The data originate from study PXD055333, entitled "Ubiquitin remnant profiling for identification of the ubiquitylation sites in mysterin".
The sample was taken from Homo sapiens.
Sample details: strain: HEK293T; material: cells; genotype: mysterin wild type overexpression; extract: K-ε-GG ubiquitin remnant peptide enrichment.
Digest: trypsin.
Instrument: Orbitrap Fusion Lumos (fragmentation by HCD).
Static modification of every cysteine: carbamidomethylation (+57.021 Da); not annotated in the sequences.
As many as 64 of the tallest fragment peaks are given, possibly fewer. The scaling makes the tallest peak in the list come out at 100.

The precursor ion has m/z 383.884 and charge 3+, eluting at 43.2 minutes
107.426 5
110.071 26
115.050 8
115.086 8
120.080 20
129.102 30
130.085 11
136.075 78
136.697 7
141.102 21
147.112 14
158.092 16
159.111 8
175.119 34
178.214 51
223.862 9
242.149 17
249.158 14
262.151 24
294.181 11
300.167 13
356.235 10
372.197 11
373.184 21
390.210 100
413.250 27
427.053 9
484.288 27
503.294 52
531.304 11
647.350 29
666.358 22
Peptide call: K[+114.0429]GLAYIQSR
Estimated probability: 99%
Lower-ranked matches: n/a
Modifications: a diglycine remnant of ubiquitin on K1
Explained intensity: 63%
Backbone bonds with an ion: 7 of 8
From protein: TBC1 domain family member 23 (TBC1D23, Q9NUY8)
Species: Homo sapiens
Measured neutral mass: 1148.630 Da
Fragment assignments:
* 175.119 = y1
* 262.151 = y2
* 390.210 = y3
* 503.294 = y4
* 666.358 = y5
* 300.167 = b2
* 413.250 = b3
* 484.288 = b4
* 647.350 = b5
* 158.092 = y1-NH3
* 372.197 = y3-H2O
* 373.184 = y3-NH3
* 242.149 = int(IQ)
* 136.075 = imm Y